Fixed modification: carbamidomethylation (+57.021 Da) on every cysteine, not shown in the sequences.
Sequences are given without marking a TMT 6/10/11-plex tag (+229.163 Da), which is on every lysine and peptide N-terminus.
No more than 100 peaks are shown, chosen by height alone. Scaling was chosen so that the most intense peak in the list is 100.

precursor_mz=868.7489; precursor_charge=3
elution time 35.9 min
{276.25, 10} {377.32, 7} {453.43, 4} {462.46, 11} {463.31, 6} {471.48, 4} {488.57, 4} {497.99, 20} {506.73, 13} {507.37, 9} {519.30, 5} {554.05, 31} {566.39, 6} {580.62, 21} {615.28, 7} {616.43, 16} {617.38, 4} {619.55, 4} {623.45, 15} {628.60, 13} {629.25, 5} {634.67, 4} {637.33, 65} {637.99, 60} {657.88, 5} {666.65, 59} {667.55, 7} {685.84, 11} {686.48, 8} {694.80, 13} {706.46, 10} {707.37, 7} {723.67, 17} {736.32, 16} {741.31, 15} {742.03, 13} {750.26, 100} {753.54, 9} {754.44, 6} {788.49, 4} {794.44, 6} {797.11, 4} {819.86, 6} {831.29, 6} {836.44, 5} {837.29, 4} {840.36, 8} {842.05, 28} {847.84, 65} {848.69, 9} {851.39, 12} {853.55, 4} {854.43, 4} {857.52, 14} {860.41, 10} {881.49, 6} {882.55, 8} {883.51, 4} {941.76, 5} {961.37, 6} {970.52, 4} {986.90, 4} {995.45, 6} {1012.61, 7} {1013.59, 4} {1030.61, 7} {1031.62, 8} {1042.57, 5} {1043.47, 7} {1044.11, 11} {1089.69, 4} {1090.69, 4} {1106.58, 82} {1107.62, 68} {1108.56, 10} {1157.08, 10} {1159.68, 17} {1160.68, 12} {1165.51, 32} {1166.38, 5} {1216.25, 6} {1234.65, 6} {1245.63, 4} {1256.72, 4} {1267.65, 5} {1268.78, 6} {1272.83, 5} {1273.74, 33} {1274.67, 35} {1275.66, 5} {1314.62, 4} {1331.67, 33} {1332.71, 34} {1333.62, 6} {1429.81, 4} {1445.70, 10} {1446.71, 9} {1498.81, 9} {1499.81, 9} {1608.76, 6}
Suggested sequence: ASLN[Deamidated]HSTAFNPQPQSQM[Oxidation]QDTR (0.85)
Mods: deamidation on N4 and oxidation on M17
Calculated mass: 2603.2237 Da
Precursor error: +0.4 ppm
Explained intensity: 48%
Bonds covered: 12 of 20
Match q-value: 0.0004
Protein: Runt-related transcription factor 1 (RUNX1, Q01196)
Observed mass: 2603.225 Da
Identified fragments: 276.25: y2; 377.32: b5^2; 471.48: b7^2; 506.73: b8^2; 519.30: y4; 554.05: y9^2; 580.62: b9^2; 616.43: b4; 617.38: b4+i; 628.60: b10-H2O^2; 637.33: b10^2; 666.65: y11^2; 685.84: b11^2; 723.67: y12^2; 750.26: b12^2; 753.54: b5; 794.44: y6; 797.11: y13^2; 853.55: b14-H2O^2; 881.49: y7; 1012.61: b8; 1013.59: b8+i; 1106.58: y9; 1159.68: b9; 1160.68: b9+i; 1165.51: b19^2; 1234.65: y10; 1256.72: b10-NH3; 1273.74: b10; 1314.62: y11-NH3; 1331.67: y11; 1445.70: y12; 1446.71: y12+i; 1498.81: b12; 1499.81: b12+i

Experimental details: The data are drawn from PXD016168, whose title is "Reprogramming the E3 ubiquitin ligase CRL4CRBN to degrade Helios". Organism of origin: Homo sapiens. Experimental condition: run type: fraction series; strain: Jurkat; material: cells; health: T-cell acute lymphoblastic leukemia cell line; time: 4 hours; tmt channels: vehicle (DMSO) x3, ALV1 1 µM, ALV2 1 µM; fraction: 12. Digestion protease: trypsin. Instrument and fragmentation method: Orbitrap Fusion Lumos, CID. Fragments were measured at unit resolution, so match them within 0.5 m/z.